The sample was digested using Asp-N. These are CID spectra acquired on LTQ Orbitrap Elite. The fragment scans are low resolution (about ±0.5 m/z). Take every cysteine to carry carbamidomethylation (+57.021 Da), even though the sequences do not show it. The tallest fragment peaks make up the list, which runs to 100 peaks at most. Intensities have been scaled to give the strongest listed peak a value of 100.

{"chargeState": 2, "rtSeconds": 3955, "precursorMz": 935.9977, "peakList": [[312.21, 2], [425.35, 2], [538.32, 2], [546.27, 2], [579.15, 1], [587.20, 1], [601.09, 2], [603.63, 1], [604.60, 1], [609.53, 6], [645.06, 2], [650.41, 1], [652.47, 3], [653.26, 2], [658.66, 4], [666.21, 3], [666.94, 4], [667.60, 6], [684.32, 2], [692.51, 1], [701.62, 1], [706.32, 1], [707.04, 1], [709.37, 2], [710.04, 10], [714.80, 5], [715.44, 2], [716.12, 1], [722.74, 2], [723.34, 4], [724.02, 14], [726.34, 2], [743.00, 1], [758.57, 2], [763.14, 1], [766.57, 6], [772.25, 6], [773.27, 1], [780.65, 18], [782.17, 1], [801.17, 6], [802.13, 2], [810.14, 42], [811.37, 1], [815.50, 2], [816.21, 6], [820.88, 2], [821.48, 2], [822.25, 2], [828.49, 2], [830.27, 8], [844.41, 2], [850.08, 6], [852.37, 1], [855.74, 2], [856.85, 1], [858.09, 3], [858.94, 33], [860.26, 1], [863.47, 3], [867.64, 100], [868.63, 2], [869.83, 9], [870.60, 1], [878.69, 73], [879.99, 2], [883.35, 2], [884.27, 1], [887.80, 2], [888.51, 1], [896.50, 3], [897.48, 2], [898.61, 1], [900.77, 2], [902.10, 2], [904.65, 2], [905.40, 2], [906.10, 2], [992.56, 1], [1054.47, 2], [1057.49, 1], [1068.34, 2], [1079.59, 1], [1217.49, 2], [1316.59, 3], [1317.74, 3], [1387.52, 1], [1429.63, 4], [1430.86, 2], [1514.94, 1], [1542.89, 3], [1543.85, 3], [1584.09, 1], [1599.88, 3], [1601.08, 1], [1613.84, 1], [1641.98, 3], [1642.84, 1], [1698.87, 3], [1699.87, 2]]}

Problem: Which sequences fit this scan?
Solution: DRGALGRSSGNYVIIVGH, probability 99%

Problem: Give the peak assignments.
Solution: 724.02 is b14²⁺; 780.65 is b15²⁺; 830.27 is b16²⁺; 858.94 is b17²⁺; 869.83 is y17-H2O²⁺ or y17-NH3²⁺; 878.69 is y17²⁺; 883.35 is b9-NH3; 884.27 is b9-NH3+i; 896.50 is y8-H2O; 1217.49 is b12-NH3; 1316.59 is b13-NH3; 1317.74 is b13-NH3+i; 1429.63 is b14-NH3; 1599.88 is y16; 1601.08 is y16+i; 1641.98 is b16-NH3; 1642.84 is b16-NH3+i; 1698.87 is b17-NH3; 1699.87 is b17-NH3+i